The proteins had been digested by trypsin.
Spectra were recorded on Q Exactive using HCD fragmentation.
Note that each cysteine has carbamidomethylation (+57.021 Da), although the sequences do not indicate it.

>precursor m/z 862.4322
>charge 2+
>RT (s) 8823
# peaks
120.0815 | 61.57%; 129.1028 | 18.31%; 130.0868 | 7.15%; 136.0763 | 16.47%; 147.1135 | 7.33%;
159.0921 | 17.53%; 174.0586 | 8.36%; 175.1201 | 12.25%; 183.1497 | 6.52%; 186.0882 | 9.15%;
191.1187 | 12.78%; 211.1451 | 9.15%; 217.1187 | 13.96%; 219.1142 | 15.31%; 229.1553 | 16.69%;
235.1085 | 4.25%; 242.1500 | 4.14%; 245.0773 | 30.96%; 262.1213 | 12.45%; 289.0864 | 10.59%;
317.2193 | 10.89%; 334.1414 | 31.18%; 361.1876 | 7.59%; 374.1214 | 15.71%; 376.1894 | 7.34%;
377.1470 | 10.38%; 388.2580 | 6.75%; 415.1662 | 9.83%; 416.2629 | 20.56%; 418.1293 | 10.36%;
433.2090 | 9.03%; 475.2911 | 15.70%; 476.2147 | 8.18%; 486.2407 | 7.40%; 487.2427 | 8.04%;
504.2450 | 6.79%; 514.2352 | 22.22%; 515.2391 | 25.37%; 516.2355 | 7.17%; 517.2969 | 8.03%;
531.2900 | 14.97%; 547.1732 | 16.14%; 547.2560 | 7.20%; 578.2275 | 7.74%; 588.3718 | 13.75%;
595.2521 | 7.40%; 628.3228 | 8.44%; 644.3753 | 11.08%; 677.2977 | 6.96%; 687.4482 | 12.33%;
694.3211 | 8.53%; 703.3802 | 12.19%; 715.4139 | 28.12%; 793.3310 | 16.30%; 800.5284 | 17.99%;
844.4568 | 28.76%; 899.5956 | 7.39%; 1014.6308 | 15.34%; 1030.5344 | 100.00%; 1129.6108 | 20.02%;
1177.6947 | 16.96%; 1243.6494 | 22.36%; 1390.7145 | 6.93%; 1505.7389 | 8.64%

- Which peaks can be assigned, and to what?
  175.1201: y1 +R | 416.2629: y3 +QL | 531.2900: y4 +D | 644.3753: y5 +L | 715.4139: y6 +A | 844.4568: y7 +E | 1030.5344: y8 +W | 1129.6108: y9 +V | 1243.6494: y10 +N | 1390.7145: y11 +F | 1505.7389: y12 +D | 219.1142: b2 +FA | 334.1414: b3 +D | 595.2521: b5 +FN | 694.3211: b6 +V | 578.2275: b5-NH3 | 677.2977: b6-NH3 | 191.1187: a2 | 242.1500: internal QL | 262.1213: internal FN | 361.1876: internal FNV | 377.1470: internal DFN | 476.2147: internal DFNV | 486.2407: internal VWEA | 120.0815: imm F | 159.0921: imm W

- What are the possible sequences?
  FADFNVWEALDQLR (very strong, 99%)

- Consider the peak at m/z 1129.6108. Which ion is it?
  The peak at m/z 1129.6108 is y9: the last 9 residues (VWEALDQLR), charge 1+.

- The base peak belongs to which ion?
  m/z 1030.5344 represents y8, namely the last 8 residues (WEALDQLR), charge 1+.

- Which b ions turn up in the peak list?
  b2, b3, b5 and b6.